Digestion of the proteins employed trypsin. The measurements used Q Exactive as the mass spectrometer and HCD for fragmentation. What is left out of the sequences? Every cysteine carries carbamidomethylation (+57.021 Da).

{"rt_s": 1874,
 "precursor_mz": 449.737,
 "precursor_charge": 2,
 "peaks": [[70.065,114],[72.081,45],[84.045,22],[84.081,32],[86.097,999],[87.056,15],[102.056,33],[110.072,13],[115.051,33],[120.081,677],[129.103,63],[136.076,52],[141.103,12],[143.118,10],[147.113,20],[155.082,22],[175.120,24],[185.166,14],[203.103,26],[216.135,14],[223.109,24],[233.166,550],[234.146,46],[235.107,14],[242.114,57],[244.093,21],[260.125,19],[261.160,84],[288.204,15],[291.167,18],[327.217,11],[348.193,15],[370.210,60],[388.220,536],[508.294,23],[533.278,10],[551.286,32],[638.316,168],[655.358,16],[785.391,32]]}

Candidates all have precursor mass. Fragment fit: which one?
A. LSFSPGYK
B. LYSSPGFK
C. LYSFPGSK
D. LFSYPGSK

The answer is D.

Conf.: secure, 99%
Identified fragments:
| m/z | ion |
|---|---|
| 70.07 | P immonium |
| 84.08 | K-NH3 immonium |
| 86.10 | L/I immonium |
| 120.08 | F immonium |
| 129.10 | y1-H2O |
| 136.08 | Y immonium |
| 147.11 | y1 |
| 155.08 | int PG |
| 216.14 | y2-H2O |
| 233.17 | a2 |
| 234.15 | y2 |
| 235.11 | int FS |
| 242.11 | int PGS |
| 261.16 | b2 |
| 291.17 | y3 |
| 348.19 | b3 |
| 370.21 | y4-H2O |
| 388.22 | y4 |
| 533.28 | y5-H2O |
| 551.29 | y5 |
| 638.32 | y6 |
| 785.39 | y7 |